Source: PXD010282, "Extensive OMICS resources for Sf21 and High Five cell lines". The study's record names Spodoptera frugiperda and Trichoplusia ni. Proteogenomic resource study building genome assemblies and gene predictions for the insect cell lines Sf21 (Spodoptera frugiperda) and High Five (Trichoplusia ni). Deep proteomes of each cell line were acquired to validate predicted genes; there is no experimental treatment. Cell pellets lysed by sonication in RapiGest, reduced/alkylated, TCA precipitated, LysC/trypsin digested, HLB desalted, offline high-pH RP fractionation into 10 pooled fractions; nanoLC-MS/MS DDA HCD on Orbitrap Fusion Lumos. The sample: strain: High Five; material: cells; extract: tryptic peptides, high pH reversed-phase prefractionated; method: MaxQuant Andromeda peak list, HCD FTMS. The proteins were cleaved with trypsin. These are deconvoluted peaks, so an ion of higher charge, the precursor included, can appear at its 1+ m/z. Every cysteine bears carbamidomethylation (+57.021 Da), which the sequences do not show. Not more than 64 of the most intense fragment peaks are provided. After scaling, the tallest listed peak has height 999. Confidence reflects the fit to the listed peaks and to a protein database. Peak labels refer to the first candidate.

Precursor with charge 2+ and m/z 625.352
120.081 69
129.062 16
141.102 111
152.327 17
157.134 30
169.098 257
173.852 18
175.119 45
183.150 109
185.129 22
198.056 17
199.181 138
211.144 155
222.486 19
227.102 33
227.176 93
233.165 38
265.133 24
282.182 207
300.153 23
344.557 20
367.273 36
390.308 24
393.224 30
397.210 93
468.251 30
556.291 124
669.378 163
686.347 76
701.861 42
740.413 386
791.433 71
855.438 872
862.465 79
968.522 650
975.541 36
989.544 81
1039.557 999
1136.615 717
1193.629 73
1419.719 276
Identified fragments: 175.119 y1+ +R; 393.224 y3+ +FA; 556.291 y4+ +Y; 669.378 y5+ +L; 740.413 y6+ +A; 855.438 y7+ +D; 968.522 y8+ +I; 1039.557 y9+ +A; 1136.615 y10+ +P; 211.144 b2+ +LP; 282.182 b3+ +A; 183.150 a2+; 141.102 int(PA-CO); 157.134 int(AI-CO); 169.098 int(PA); 185.129 int(AI); 397.210 int(PAID); 120.081 imm F
Top hit: LPAIDALYFAR (confidence 99%)
Modified residues: none | Elemental formula: C60H92N14O15 | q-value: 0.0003 | Protein: Uncharacterized protein LOC113503664 (LOC113503664, A0A7E5WL72) | Stretches of unproven order: F9-A10